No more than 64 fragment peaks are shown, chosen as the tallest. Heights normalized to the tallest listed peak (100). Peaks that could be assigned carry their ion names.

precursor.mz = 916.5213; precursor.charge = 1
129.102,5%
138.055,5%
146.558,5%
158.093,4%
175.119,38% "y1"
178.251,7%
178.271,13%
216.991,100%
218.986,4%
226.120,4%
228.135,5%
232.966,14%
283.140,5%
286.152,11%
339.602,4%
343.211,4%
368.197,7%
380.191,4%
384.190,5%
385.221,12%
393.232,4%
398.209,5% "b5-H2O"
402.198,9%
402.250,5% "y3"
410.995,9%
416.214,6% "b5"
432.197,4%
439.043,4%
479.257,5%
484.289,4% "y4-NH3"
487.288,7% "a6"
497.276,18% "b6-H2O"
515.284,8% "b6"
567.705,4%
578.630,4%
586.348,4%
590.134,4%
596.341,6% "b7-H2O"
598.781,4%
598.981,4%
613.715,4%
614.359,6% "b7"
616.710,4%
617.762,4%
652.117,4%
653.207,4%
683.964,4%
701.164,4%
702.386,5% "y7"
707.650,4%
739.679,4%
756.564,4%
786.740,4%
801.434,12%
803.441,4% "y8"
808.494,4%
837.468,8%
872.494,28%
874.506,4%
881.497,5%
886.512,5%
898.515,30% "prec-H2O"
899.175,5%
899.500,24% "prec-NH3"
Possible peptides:
  LTGGSVVQR, probability 0.99
Modifications: none
Calculated monoisotopic mass: 915.5138 Da
Precursor mass error: +0.3 ppm
Bonds covered: 6 of 8
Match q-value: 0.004
From protein: Protein sel-1 homolog 1 (SEL1L, Q9UBV2)
Residues the ladder does not order: G3-S5

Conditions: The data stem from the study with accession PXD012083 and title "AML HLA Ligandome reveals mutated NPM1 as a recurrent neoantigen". The material is from Homo sapiens. Recorded for this sample: clinical group: acute myeloid leukemia; extract: HLA-bound peptides (immunoprecipitation). Digestion enzyme: none used. The data were collected using HCD fragmentation.